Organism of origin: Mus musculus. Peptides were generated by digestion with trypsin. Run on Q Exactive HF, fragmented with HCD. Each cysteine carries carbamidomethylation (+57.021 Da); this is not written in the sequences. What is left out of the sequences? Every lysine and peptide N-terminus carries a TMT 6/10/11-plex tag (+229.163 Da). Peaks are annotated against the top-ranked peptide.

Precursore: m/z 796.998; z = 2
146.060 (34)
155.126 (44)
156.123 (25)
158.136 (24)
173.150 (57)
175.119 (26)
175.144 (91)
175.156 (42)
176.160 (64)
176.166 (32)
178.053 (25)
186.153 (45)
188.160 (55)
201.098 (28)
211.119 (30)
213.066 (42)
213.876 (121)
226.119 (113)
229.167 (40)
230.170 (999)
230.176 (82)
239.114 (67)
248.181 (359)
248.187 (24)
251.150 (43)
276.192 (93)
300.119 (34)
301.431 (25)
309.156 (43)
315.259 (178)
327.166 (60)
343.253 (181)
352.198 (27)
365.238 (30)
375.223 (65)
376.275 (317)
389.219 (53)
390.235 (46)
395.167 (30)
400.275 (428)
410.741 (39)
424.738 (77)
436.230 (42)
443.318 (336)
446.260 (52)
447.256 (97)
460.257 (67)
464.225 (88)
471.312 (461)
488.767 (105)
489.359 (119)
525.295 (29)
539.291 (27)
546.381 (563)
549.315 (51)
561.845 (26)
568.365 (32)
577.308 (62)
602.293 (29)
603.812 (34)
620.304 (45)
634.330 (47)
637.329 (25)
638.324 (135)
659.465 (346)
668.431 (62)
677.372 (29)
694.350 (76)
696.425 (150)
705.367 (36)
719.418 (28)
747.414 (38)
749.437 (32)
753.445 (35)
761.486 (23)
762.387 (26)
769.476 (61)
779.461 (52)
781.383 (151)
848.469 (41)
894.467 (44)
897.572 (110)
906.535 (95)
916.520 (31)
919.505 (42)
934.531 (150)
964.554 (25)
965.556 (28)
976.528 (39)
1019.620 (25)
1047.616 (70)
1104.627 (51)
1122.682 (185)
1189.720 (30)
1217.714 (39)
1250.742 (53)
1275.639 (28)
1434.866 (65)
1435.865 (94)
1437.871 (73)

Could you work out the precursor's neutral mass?
It comes to 1591.981 Da, via (m/z − 1.00728) × 2.

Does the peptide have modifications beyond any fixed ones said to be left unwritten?
No, none to report.

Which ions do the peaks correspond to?
376.28 y1 +K, 489.36 y2 +L, 546.38 y3 +G, 659.47 y4 +L, 897.57 y6 +TH, 1122.68 y8 +PQ, 561.85 y8++, 1250.74 y10 +GA, 343.25 b1 +L, 400.28 b2 +G, 471.31 b3 +A, 568.37 b4 +P, 696.43 b5 +Q, 934.53 b7 +TH, 1047.62 b8 +L, 1104.63 b9 +G, 1217.71 b10 +L, 779.46 b6-H2O, 916.52 b7-H2O, 315.26 a1, 443.32 a3, 668.43 a5, 906.54 a7, 1019.62 a8, 1189.72 a10, 211.12 int(TH-CO), 226.12 int(PQ), 239.11 int(TH), 251.15 int(HL), 309.16 int(PQT-H2O), 327.17 int(PQT), 352.20 int(THL), 464.23 int(PQTH), 577.31 int(PQTHL), 634.33 int(PQTHLG), 230.17 cleaved tag

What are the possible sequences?
LGAPQTHLGLK (very high)